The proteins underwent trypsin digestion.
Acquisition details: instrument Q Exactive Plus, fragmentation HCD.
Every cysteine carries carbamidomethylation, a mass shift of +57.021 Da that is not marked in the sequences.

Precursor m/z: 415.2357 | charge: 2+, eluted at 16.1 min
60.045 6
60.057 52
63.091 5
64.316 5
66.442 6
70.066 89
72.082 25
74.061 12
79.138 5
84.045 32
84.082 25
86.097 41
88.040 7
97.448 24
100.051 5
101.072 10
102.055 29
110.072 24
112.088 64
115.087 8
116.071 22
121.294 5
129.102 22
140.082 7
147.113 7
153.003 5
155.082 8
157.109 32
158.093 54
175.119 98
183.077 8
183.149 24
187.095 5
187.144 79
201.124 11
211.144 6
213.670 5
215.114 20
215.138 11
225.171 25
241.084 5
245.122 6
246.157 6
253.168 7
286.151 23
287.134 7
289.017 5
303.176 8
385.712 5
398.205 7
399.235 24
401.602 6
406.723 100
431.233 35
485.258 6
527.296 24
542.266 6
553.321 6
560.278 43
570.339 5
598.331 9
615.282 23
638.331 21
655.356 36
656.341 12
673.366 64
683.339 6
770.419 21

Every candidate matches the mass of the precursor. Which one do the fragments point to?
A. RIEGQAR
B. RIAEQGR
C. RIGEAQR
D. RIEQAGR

Candidate D.

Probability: 0.99
Fragment ions: parent-NH3++ at 406.723, y1 at 175.119, immonium R-NH3 at 112.088, y6 at 673.366, y1-NH3 at 158.093, y5 at 560.278, immonium L/I at 86.097, b6 at 655.356, y4 at 431.233, immonium E-H2O at 84.045, y1-H2O at 157.109, immonium E at 102.055, b4 at 527.296, b3 at 399.235, y3-NH3 at 286.151, b6-NH3 at 638.331, y2-NH3 at 215.114, y6-NH3 at 656.341, immonium Q at 101.072, b5 at 598.331, y3 at 303.176, b2-NH3 at 253.168, y5-H2O at 542.266, a5 at 570.339